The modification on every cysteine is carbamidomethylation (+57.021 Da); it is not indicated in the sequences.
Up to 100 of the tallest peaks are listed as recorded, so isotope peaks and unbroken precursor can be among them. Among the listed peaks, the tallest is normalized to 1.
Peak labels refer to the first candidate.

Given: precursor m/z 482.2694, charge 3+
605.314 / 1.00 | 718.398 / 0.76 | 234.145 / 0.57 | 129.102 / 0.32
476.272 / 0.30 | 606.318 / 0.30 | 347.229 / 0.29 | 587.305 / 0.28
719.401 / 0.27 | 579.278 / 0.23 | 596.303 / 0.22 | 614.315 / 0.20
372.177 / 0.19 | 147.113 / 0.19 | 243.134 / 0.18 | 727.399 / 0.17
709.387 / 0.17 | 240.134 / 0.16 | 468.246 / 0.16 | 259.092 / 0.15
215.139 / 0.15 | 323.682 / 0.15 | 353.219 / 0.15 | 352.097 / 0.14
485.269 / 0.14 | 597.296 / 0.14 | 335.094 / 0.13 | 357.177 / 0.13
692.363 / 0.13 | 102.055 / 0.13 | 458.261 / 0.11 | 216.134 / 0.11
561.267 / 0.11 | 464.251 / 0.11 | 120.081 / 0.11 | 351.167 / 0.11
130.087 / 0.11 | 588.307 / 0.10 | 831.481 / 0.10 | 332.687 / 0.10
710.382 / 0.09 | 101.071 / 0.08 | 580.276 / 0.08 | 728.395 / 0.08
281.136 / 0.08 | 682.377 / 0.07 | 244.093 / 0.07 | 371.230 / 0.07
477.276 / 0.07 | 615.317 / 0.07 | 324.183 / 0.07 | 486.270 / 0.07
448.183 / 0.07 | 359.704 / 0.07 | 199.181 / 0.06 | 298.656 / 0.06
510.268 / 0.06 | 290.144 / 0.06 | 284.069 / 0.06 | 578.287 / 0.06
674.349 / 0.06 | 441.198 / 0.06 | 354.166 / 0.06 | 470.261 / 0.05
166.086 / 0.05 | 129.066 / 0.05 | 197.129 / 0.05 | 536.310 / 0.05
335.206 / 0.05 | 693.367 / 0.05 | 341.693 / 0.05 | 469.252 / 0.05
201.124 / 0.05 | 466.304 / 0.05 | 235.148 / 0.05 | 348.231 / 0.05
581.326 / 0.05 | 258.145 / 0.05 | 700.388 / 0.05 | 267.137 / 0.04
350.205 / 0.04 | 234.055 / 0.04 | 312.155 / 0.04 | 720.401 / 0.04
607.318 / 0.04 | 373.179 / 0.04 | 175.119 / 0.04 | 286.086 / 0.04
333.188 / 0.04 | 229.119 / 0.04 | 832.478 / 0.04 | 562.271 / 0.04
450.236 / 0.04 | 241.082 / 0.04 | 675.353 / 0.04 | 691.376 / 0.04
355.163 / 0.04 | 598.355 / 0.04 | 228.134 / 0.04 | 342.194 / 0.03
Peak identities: 101.07 is immonium Q; 102.06 is a1+; 129.10 is y1-H2O+; 130.09 is y1-NH3+; 147.11 is y1+; 201.12 is internal LS; 215.14 is internal LE-CO; 216.13 is y2-H2O+; 229.12 is internal ID; 234.15 is y2+; 235.15 is y2+ 13C; 240.13 is b2-H2O+; 241.08 is internal EE-H2O; 243.13 is internal LE; 244.09 is internal DQ; 258.15 is b2+; 259.09 is internal EE; 298.66 is b5-H2O++; 347.23 is y3+; 348.23 is y3+ 13C; 353.22 is b3-H2O+; 354.17 is internal LEE-H2O; 357.18 is internal IDQ; 359.70 is y6++; 371.23 is b3+; 372.18 is internal LEE; 373.18 is internal LEE 13C; 458.26 is y4-H2O+; 468.25 is b4-H2O+; 469.25 is b4-H2O+ 13C; 470.26 is internal IDQL; 476.27 is y4+; 477.28 is y4+ 13C; 485.27 is b8++; 587.31 is y5-H2O+; 588.31 is y5-H2O+ 13C; 596.30 is b5-H2O+; 605.31 is y5+; 606.32 is y5+ 13C; 607.32 is y5+ 13C2; 614.32 is b5+; 615.32 is b5+ 13C; 700.39 is y6-H2O+; 709.39 is b6-H2O+; 718.40 is y6+; 719.40 is y6+ 13C; 720.40 is y6+ 13C2; 727.40 is b6+; 831.48 is y7+; 832.48 is y7+ 13C
ID: EKIDQLLEELSK
Certainty: 99%
Other candidates: nothing close
Modifications: none
Chemical formula: C63H109N15O23
Calculated monoisotopic mass: 1443.7821 Da
Precursor mass error: +3.0 ppm
Order taken from the database: E1-K2, D4-Q5

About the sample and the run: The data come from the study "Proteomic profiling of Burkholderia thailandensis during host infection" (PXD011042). Organisms in this study: Homo sapiens and Burkholderia thailandensis. The study applies BONCAT labelling (azidonorleucine incorporated through an engineered methionyl-tRNA synthetase, then biotin click chemistry and streptavidin enrichment) to Burkholderia thailandensis. It profiles the bacterial proteome during infection of A549 human lung epithelial cells and compares it with bacterial monoculture in LB. Input lysates and enriched eluates were analysed, with three biological replicates per condition for the quantitative comparison. Proteolysis: trypsin. Recorded on Q Exactive.